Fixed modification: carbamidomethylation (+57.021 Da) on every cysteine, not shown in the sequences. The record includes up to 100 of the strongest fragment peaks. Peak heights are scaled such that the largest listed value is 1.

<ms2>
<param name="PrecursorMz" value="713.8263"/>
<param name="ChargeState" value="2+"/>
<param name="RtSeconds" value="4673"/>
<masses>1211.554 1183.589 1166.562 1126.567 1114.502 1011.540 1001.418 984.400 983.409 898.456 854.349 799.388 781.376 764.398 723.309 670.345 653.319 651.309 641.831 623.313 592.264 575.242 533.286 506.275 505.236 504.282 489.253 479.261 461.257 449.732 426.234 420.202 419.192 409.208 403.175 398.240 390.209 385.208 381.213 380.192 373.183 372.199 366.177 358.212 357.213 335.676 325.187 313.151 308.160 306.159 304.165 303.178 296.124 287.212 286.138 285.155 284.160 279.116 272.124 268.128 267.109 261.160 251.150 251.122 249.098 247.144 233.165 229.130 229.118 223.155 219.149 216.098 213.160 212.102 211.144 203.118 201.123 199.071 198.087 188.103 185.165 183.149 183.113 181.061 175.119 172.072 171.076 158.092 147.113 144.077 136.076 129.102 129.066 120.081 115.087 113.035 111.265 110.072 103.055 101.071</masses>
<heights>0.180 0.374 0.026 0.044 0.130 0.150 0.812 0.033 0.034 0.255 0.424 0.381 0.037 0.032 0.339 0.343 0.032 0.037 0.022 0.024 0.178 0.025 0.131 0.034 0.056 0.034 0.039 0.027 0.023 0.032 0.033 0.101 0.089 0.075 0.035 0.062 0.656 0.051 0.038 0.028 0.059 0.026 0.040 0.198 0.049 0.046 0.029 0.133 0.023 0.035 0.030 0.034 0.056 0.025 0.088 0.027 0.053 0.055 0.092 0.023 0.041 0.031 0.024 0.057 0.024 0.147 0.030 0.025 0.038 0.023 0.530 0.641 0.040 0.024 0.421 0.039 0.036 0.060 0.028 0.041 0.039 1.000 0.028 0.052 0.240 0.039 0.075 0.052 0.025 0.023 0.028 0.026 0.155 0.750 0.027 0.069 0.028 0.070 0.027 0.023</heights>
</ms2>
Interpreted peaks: 175.119 is y(1), 303.178 is y(3), 390.209 is y(4), 505.236 is y(5), 592.264 is y(6), 723.309 is y(7), 854.349 is y(8), 1001.418 is y(9), 1114.502 is y(10), 1211.554 is y(11), 216.098 is b(2), 313.151 is b(3), 426.234 is b(4), 158.092 is y(1)-NH3, 229.130 is y(2)-NH3, 372.199 is y(4)-H2O, 373.183 is y(4)-NH3, 575.242 is y(6)-NH3, 983.409 is y(9)-H2O, 984.400 is y(9)-NH3, 198.087 is b(2)-H2O, 199.071 is b(2)-NH3, 296.124 is b(3)-NH3, 409.208 is b(4)-NH3, 188.103 is a(2), 285.155 is a(3), 398.240 is a(4), 101.071 is GA-CO internal, 129.066 is GA internal, 183.149 is PI-CO internal, 211.144 is PI internal, 212.102 is NP internal, 233.165 is IF-CO internal, 251.122 is FM-CO internal, 261.160 is IF internal, 279.116 is FM internal, 325.187 is NPI internal, 358.212 is PIF internal, 489.253 is PIFM internal, 120.081 is imm F
Plausible peptides:
#1 TNPIFMMSDSGAR | 0.99
Modified residues: none | Formula: C59H95N17O20S2 | Precursor mass error: -0.0 ppm | Bonds covered: 10 of 12 | Order not fixed by the main ion series: T1-N2, G11-A12

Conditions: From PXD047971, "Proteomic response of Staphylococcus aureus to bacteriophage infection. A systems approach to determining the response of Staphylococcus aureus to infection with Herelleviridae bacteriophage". Taxonomy: Staphylococcus aureus. The sample: strain: SA191REV (sequence type 239); material: cells; medium: LB. Enzymatic digestion was performed using trypsin. Instrument of acquisition: Q Exactive HF.